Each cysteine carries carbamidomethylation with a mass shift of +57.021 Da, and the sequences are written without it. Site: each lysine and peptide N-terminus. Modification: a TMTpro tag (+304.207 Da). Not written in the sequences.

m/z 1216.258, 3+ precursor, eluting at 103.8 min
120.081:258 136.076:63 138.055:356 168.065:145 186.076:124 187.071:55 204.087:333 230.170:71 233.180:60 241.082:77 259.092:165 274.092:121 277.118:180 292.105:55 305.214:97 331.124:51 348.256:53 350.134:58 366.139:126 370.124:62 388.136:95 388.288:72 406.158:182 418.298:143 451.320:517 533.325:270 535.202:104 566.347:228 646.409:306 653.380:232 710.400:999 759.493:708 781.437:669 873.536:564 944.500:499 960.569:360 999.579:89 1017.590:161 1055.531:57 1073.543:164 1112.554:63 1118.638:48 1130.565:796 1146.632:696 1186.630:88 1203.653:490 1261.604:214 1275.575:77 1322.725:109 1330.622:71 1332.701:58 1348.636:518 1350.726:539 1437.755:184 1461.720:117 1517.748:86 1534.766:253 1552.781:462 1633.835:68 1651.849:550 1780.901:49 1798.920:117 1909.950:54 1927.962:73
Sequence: LDLLNSGEGFSDVFEEEISMGEYAGSDK
Est. probability: 0.99
Close rivals: none
Formula: C147[13C]14H246N32[15N]4O57S | Monoisotopic mass: 3645.7529 Da | Matched intensity: 89% | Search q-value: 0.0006 | Protein's organism: Rattus norvegicus | Precursor neutral mass: 3645.752 Da | Order not fixed by the main ion series: none
Peak annotations:
120.081 258 imm(F)
136.076 63 imm(Y)
138.055 356 ?
168.065 145 ?
186.076 124 ?
187.071 55 internal GE
204.087 333 ?
230.170 71 ?
233.180 60 ?
241.082 77 internal EE-H2O
259.092 165 internal EE
274.092 121 ?
277.118 180 internal FE
292.105 55 ?
305.214 97 whole tag
331.124 51 internal SGEG
348.256 53 ?
350.134 58 internal FSD
366.139 126 ?
370.124 62 internal EEE-H2O
388.136 95 internal EEE
388.288 72 ?
406.158 182 internal FEE
418.298 143 b1
451.320 517 y1
533.325 270 b2
535.202 104 internal FEEE
566.347 228 y2
646.409 306 b3
653.380 232 y3
710.400 999 y4
759.493 708 b4
781.437 669 y5
873.536 564 b5
944.500 499 y6
960.569 360 b6
999.579 89 b7-H2O
1017.590 161 b7
1055.531 57 y7-H2O
1073.543 164 y7
1112.554 63 y8-H2O
1118.638 48 a8
1130.565 796 y8
1146.632 696 b8
1186.630 88 b9-NH3
1203.653 490 b9
1261.604 214 y9
1275.575 77 ?
1322.725 109 a10
1330.622 71 y10-H2O
1332.701 58 b10-H2O
1348.636 518 y10
1350.726 539 b10
1437.755 184 b11
1461.720 117 y11
1517.748 86 ?
1534.766 253 b12-H2O
1552.781 462 b12
1633.835 68 b13-H2O
1651.849 550 b13
1780.901 49 b14-H2O
1798.920 117 b14
1909.950 54 b15-H2O
1927.962 73 b15

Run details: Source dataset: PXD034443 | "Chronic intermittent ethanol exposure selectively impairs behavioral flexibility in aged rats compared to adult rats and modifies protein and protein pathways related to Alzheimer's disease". organism=Rattus norvegicus. Sample conditions: material: hippocampus; time: aged (70 weeks old at start); tmt mix: ethanol gavage and water gavage rats; fraction: 19. Digest: trypsin. The mass spectrometer used for acquisition was Q Exactive HF.